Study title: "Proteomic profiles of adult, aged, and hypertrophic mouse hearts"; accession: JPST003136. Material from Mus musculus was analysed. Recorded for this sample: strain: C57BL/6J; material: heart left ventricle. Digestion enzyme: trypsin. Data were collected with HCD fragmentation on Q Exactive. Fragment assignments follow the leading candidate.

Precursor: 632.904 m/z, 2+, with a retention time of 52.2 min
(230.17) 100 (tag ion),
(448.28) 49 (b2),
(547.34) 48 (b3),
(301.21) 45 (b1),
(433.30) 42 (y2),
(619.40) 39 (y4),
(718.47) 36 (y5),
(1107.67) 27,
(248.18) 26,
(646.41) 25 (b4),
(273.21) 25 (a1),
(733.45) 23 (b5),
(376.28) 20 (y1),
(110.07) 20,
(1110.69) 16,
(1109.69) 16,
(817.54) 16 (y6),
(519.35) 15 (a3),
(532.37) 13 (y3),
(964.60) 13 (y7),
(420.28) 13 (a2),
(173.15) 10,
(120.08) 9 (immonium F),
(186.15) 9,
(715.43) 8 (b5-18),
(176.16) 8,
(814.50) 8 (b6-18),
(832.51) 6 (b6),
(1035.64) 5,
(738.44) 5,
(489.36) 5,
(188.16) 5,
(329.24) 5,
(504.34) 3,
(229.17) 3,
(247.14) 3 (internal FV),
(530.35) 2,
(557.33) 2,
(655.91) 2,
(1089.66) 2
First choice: [+229.1629]-AFVVSVGK[+229.1629] (prob. 99%)
Mods: a TMT 6/10/11-plex tag on the N-terminus and a TMT 6/10/11-plex tag on K8
Theoretical neutral mass: 1263.7957 Da
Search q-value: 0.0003
From protein: Obscurin (Obscn, A2AAJ9)
Species: Mus musculus
Stretches of unproven order: none